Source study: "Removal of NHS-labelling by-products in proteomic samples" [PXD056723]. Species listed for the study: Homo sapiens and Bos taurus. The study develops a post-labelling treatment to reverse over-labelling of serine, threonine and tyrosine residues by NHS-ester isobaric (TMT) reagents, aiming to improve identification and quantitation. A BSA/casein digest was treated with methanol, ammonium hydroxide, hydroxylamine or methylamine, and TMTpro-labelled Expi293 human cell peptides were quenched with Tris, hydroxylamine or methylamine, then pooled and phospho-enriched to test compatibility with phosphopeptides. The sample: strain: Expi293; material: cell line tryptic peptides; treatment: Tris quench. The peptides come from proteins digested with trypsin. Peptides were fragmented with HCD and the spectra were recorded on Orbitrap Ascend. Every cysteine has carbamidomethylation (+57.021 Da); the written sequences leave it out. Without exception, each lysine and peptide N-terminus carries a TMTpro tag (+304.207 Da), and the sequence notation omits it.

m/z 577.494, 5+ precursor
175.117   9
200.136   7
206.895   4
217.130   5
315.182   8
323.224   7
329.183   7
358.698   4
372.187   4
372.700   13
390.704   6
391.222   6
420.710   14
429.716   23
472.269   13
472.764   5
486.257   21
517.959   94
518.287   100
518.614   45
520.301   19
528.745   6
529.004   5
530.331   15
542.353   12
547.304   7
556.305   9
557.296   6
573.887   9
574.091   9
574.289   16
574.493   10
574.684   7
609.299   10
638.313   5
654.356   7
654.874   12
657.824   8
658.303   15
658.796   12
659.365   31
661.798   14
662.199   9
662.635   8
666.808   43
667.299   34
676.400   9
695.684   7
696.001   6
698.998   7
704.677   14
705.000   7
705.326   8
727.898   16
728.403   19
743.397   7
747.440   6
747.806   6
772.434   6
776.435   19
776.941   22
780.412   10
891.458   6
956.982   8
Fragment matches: 175.117 (y1 +R); 530.331 (y4 +ELL); 659.365 (y5 +E); 727.898 (y11(2+)); 776.435 (y12(2+) +P); 517.959 (y12(3+)); 556.305 (y13(3+) +D); 891.458 (y14(2+) +D); 956.982 (y15(2+) +M); 638.313 (y15(3+)); 520.301 (b2 +TN); 329.183 (b3(2+) +H); 372.700 (b4(2+) +S); 429.716 (b5(2+) +N); 486.257 (b6(2+) +I); 609.299 (b8(2+) +MD); 666.808 (b9(2+) +D); 704.677 (b15(3+)); 420.710 (b5-H2O(2+)); 658.303 (b9-NH3(2+)); 573.887 (parent-H2O(5+)); 574.091 (parent-NH3(5+)); 780.412 (internal PFIREH); 574.289 (parent-NH3(5+) isotope); 574.493 (parent-NH3(5+) 2nd isotope); 728.403 (y11(2+) isotope); 776.941 (y12(2+) isotope)
Proposed peptides:
* TNHSNIMDDPFIREHIEELLR | 0.99
PTMs: only the fixed ones; Intensity explained: 53%; Cleavages seen: 13 of 20; Precursor neutral mass: 2882.434 Da